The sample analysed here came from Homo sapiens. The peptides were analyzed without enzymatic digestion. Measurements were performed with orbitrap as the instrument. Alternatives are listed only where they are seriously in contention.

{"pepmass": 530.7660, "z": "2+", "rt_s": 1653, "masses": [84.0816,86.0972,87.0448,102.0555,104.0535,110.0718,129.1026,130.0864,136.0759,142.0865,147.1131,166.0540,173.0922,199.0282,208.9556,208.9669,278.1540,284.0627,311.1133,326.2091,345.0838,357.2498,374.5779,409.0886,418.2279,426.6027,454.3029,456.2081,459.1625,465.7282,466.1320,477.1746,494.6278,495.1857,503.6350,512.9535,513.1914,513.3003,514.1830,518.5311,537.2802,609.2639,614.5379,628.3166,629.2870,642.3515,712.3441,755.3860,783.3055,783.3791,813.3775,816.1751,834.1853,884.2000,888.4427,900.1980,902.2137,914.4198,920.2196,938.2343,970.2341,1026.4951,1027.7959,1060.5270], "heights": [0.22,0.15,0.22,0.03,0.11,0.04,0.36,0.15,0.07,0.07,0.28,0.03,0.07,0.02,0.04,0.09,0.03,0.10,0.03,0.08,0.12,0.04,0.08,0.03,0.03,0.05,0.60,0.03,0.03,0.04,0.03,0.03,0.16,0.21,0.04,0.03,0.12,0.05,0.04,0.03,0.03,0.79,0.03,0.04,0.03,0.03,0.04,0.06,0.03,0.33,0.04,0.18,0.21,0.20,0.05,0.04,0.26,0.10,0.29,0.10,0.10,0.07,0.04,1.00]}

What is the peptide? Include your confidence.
{"ATGRYYAMK": "probable, 95%"}

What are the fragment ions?
* 84.0816 = K-NH3 immonium
* 104.0535 = M immonium
* 129.1026 = y1-H2O
* 130.0864 = y1-NH3
* 136.0759 = Y immonium
* 147.1131 = y1
* 173.0922 = b2
* 278.1540 = y2
* 712.3441 = b6
* 755.3860 = a7
* 783.3791 = b7
* 888.4427 = y7
* 914.4198 = b8
* 1060.5270 = precursor

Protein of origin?
RAC-beta serine/threonine-protein kinase (AKT2, P31751), residues 173 to 181; number of other genes with the same peptide: 1.

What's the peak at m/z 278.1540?
m/z 278.1540 is identified as y2, representing the last 2 residues (MK), charge 1+.

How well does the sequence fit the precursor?
The expected m/z is 530.7659, making the error +0.3 ppm.

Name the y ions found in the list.
y1, y2 and y7.